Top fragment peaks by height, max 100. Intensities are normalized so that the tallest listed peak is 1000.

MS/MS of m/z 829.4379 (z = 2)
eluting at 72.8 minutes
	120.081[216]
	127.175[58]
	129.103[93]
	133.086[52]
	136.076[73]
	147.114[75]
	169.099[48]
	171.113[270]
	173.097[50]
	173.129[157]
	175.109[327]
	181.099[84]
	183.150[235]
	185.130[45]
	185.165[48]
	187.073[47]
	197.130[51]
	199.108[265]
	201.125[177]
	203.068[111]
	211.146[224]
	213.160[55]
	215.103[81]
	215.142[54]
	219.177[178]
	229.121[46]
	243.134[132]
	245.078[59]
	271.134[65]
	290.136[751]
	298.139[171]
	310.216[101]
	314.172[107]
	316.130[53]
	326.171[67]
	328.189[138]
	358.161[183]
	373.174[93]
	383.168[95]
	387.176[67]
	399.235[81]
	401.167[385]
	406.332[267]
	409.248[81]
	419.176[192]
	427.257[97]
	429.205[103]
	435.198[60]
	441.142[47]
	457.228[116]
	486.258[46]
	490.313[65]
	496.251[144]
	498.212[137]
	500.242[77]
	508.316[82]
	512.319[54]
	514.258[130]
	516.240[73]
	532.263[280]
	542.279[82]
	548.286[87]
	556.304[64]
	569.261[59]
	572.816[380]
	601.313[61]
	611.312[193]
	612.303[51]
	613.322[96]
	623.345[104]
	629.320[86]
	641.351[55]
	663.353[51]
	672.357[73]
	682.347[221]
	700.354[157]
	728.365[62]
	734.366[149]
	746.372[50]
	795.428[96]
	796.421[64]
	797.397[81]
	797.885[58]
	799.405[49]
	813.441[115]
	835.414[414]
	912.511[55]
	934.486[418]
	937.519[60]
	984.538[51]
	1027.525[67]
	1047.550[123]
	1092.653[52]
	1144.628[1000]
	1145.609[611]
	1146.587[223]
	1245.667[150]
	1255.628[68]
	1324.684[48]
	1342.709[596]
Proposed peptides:
#1 N[Deamidated]SLPTPIVTWLMER | fairly high, 90%
Modified residues: deamidation on N1 | Chemical formula: C75H120N18O22S | Monoisotopic mass: 1656.8545 Da | Precursor mass error: +4.0 ppm | Explained intensity: 34% | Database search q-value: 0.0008 | Stretches of unproven order: N1-S2, M12-R14
Fragment annotation:
y3 +MER 435.198
y4 +L 548.286
y5 +W 734.366
y6 +T 835.414
y7 +V 934.486
y8 +I 1047.550
y9 +P 1144.628
y9++ 572.816
y10 +T 1245.667
y10++ 623.345
y11 +P 1342.709
b2 +N[Deamidated]S 203.068
b5 +LPT 514.258
b6 +P 611.312
y11-H2O 1324.684
y11-NH3++ 663.353
b3-H2O 298.139
a5 486.258
PIV internal 310.216
LPTP internal 409.248
PTPIV internal 508.316
TWLM internal 532.263

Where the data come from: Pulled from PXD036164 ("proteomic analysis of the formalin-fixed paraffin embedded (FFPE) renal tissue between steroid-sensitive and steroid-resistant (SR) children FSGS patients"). The sample derives from Homo sapiens. The sample: material: kidney biopsy, formalin-fixed paraffin-embedded; clinical group: focal segmental glomerulosclerosis (children). Protease: trypsin. Setup: Q Exactive HF, HCD.